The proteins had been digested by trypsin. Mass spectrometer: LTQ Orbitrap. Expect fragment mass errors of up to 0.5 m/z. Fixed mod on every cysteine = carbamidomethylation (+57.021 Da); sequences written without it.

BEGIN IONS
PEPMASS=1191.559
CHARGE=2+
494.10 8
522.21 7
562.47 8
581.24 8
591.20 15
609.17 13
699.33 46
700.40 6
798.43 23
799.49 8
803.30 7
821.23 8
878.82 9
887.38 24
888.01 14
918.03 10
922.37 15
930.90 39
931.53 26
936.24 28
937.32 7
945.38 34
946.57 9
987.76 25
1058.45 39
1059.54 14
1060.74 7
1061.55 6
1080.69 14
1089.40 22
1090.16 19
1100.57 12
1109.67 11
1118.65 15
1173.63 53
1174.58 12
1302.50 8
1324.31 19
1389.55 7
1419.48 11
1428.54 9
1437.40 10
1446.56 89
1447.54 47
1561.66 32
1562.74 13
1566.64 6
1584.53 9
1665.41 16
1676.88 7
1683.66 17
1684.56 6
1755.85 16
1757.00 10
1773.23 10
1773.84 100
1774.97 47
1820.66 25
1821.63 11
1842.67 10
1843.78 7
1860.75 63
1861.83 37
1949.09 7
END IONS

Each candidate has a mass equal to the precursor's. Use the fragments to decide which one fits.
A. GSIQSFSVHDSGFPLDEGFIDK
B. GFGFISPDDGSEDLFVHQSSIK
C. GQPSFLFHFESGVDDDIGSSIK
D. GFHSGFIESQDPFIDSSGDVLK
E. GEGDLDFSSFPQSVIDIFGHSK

B
A count of matched b and y ions gives 9 for A, 31 for B, 5 for C, 7 for D and 4 for E.

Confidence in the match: very high, 99%
Peak annotations: 699.33 [y6], 798.43 [y7], 945.38 [y8], 1058.45 [y9], 1173.63 [y10], 1302.50 [y11], 1389.55 [y12], 1446.56 [y13], 1561.66 [y14], 1676.88 [y15], 1773.84 [y16], 887.38 [y16^2+], 1860.75 [y17], 930.90 [y17^2+], 987.76 [y18^2+], 1089.40 [y20^2+], 522.21 [b5], 609.17 [b6], 821.23 [b8], 936.24 [b9], 1324.31 [b13], 1437.40 [b14], 1584.53 [b15], 1683.66 [b16], 1820.66 [b17], 1118.65 [b21^2+], 1428.54 [y13-18], 1842.67 [y17-18], 591.20 [b6-18], 803.30 [b8-18], 1419.48 [b14-18], 1566.64 [b15-18], 494.10 [a5], 581.24 [a6], 700.40 [y6 isotope], 799.49 [y7 isotope], 937.32 [b9 isotope], 946.57 [y8 isotope], 1059.54 [y9 isotope], 1174.58 [y10 isotope], 1447.54 [y13 isotope], 1562.74 [y14 isotope], 1684.56 [b16 isotope], 1774.97 [y16 isotope], 1821.63 [b17 isotope], 1861.83 [y17 isotope]